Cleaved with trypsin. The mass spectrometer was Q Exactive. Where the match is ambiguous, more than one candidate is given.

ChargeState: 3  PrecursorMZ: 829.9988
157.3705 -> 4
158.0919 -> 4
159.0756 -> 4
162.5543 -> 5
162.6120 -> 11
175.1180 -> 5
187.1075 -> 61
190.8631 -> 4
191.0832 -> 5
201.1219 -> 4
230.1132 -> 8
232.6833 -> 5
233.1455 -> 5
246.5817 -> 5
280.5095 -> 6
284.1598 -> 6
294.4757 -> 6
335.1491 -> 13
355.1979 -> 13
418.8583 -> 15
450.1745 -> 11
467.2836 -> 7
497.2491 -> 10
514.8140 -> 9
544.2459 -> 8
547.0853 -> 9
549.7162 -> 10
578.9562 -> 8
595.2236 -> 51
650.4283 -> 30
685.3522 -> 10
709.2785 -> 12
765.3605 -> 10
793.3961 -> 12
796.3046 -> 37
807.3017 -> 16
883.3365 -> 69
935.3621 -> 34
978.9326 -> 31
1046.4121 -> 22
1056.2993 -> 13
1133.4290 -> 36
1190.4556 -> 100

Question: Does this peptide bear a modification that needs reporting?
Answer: Yes, this peptide carries phosphorylation on T3 and carbamidomethylation on C20.

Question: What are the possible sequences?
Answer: RAT[Phospho]ADPDQYSLGSYSSMQDC[Carbamidomethyl]R 99%

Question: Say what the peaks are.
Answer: 175.1180 y1, 335.1491 y2, 450.1745 y3, 709.2785 y5, 796.3046 y6, 883.3365 y7, 1046.4121 y8, 1133.4290 y9, 1190.4556 y10, 595.2236 b5, 807.3017 b7, 935.3621 b8, 549.7162 b9^2, 158.0919 y1-17, 497.2491 b5-98, 544.2459 b10-98^2, 201.1219 internal-SL

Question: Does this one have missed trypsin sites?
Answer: 1 found, after R1.

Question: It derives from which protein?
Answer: Rap guanine nucleotide exchange factor 2 (LOC113114031, A0A6P6QSV2, Carassius auratus), residues 1360 to 1380.

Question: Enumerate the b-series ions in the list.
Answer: b5, b7, b8 and b9.

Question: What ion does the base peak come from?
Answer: The peak at m/z 1190.4556 is y10: the last 10 residues (GSYSSMQDCR), charge 1+.